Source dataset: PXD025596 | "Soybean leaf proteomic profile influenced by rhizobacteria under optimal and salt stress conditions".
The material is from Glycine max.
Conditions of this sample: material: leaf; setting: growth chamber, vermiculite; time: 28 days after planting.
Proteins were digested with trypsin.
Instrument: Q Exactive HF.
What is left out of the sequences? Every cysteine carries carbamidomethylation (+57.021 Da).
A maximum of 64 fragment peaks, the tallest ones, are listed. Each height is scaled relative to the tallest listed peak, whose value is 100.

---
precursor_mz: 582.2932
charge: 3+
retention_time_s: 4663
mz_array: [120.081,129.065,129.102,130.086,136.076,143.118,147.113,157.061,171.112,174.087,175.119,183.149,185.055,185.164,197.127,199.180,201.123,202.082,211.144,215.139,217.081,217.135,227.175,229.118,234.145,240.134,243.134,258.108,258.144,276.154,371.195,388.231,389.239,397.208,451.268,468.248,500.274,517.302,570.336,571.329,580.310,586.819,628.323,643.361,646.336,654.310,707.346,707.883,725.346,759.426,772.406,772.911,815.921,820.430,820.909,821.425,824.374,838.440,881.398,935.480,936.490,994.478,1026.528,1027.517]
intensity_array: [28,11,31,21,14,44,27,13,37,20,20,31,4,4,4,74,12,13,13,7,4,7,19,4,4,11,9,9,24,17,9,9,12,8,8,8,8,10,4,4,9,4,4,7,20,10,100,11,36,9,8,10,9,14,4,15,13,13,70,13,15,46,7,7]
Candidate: NSEELREGAIEQLEK
How sure: 99%
Other possibilities: nothing close
Molecular formula: C72H121N21O29
Calculated monoisotopic mass: 1743.8639 Da
Precursor mass error: -3.5 ppm
Share of listed intensity explained: 27%
Backbone bonds with an ion: 11 of 14
Precursor neutral mass: 1743.858 Da
Explained peaks: 147.11 is y1, 276.15 is y2, 389.24 is y3, 517.30 is y4, 646.34 is y5, 759.43 is y6, 586.82 is y10(2+), 643.36 is y11(2+), 707.88 is y12(2+), 772.41 is y13(2+), 815.92 is y14(2+), 202.08 is b2, 129.10 is y1-H2O, 130.09 is y1-NH3, 258.14 is y2-H2O, 500.27 is y4-NH3, 628.32 is y5-H2O, 185.06 is b2-NH3, 174.09 is a2, 258.11 is EGA internal, 371.20 is IEQ internal, 772.91 is y13(2+) 13C